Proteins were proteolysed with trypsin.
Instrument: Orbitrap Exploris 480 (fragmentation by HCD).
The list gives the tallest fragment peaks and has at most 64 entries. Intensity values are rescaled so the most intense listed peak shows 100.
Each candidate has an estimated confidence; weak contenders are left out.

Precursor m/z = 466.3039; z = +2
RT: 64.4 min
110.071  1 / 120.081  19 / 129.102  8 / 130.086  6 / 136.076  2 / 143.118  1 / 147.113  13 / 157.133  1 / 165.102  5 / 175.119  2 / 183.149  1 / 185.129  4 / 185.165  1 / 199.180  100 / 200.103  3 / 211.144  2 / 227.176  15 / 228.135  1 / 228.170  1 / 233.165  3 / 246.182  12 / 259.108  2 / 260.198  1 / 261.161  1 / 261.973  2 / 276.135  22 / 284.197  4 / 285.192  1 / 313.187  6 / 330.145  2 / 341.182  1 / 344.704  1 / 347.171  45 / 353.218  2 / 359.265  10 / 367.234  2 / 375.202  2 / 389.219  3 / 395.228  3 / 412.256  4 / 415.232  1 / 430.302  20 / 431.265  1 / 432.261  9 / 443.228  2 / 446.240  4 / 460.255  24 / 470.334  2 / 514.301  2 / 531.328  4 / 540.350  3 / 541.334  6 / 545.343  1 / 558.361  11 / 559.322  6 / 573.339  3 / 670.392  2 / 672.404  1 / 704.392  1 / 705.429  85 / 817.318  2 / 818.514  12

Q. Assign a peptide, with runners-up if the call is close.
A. LIFQALVK
Probability: 0.99
Alternative assignments: none

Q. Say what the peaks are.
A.
a2	199.180
y6	705.429
int. FQA	347.171
int. IFQA	460.255
int. FQ	276.135
y4	430.302
imm. F	120.081
b2	227.176
y1	147.113
y7	818.514
y2	246.182
y5	558.361
y3	359.265
y1-H2O	129.102
int. QAL	313.187
y5-NH3	541.334
y1-NH3	130.086
int. ALV	284.197
int. QALV	412.256
int. AL	185.129
int. QA	200.103
int. IFQ	389.219
b5	573.339
int. IF-CO	233.165
y6(2+)	353.218
a5	545.343
int. IF	261.161
int. AL-CO	157.133
y2-H2O	228.170
y6-NH3(2+)	344.704